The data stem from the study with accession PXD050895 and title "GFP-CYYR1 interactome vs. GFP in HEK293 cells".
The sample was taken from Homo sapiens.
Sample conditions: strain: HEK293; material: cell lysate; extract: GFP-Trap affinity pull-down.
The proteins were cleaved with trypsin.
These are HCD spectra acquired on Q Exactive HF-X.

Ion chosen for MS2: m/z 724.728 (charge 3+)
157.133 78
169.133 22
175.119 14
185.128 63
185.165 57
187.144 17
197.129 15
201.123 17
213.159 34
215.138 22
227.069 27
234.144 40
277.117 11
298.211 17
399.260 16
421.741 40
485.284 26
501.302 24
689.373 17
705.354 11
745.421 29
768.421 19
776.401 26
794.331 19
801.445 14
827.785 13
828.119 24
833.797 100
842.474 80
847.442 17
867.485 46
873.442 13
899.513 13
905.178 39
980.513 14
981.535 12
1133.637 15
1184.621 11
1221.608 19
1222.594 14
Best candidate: VLAQDVYAKDNLPPFPASVK [90%]
Formula: C101H158N24O29
Intensity explained: 26%
From protein: Gephyrin (GPHN, Q9NQX3)
Location: 354-373
Precursor neutral mass: 2171.162 Da
Residues the ladder does not order: V1-L2, A3-K9, D10-L12, P14-F15, P16-K20
Annotated peaks: 842.47 is y8; 185.17 is a2; 421.74 is y8++; 213.16 is b2; 745.42 is y7; 501.30 is y5; 980.51 is y18++; 1184.62 is y11